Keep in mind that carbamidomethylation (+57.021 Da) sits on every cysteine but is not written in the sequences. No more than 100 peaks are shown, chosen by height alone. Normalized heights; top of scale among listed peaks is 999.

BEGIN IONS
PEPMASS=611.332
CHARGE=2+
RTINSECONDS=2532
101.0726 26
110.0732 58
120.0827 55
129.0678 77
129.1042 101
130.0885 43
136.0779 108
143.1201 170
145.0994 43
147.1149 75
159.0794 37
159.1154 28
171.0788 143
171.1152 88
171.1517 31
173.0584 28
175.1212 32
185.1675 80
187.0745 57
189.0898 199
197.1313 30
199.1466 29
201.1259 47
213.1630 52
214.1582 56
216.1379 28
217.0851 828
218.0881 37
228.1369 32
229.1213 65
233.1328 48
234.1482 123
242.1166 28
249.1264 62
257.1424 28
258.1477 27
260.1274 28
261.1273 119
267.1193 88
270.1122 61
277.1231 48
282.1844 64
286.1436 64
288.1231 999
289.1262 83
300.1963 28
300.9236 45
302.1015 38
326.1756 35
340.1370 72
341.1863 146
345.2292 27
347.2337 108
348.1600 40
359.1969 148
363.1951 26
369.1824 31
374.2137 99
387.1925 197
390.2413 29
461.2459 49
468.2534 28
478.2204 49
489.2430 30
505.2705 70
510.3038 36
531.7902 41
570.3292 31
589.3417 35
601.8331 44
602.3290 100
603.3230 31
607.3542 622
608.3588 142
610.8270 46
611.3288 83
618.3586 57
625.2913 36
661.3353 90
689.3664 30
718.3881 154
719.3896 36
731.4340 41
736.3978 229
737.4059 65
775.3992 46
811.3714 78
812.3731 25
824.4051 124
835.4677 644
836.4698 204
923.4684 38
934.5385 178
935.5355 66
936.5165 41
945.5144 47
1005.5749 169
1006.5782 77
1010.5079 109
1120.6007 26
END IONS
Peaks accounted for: y1 +K = 147.1149; y2 +S = 234.1482; y3 +L = 347.2337; y4 +Y = 510.3038; y5 +P = 607.3542; y6 +E = 736.3978; y7 +V = 835.4677; y8 +V = 934.5385; y9 +A = 1005.5749; y10 +D = 1120.6007; b2 +TD = 217.0851; b3 +A = 288.1231; b4 +V = 387.1925; y1-H2O = 129.1042; y1-NH3 = 130.0885; y2-H2O = 216.1379; y5-H2O = 589.3417; y6-H2O = 718.3881; b3-H2O = 270.1122; b4-H2O = 369.1824; b5-H2O = 468.2534; a2 = 189.0898; a3 = 260.1274; a4 = 359.1969; parent-H2O²⁺ = 602.3290; parent²⁺ = 611.3288; internal AV-CO = 143.1201; internal DA-CO = 159.0794; internal AV = 171.1152; internal VV-CO = 171.1517; internal DA = 187.0745; internal VV = 199.1466; internal LS = 201.1259; internal VE = 229.1213; internal PY-CO = 233.1328; internal PY = 261.1273; internal DAV = 286.1436; internal VEP = 326.1756; internal PYL = 374.2137; internal PYLS = 461.2459; internal VEPY = 489.2430; imm(Y) = 136.0779; b2+i = 218.0881; b3+i = 289.1262; y5+i = 608.3588; y6-H2O+i = 719.3896; y6+i = 737.4059; y7+i = 836.4698; y8+i = 935.5355; y9+i = 1006.5782
Suggested sequence: TDAVVEPYLSK
Estimated confidence: 0.99
Other contenders: none found
Formula: C55H88N12O19
Matched intensity: 73%
Cleavages seen: 10 of 10
Measured neutral mass: 1220.649 Da
Residues the ladder does not order: none
Probable second peptide in the scan: VLSVYGGSDIGR (2+, m/z 611.83): y1 = 175.1212; b2 = 213.1630; b3 = 300.1963; y3 = 345.2292; y7 = 661.3353; y8 = 824.4051; y9 = 923.4684; y10 = 1010.5079

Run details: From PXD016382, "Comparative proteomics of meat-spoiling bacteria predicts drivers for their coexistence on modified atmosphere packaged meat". The protein sample was treated with trypsin for digestion. These are HCD spectra acquired on Q Exactive HF-X.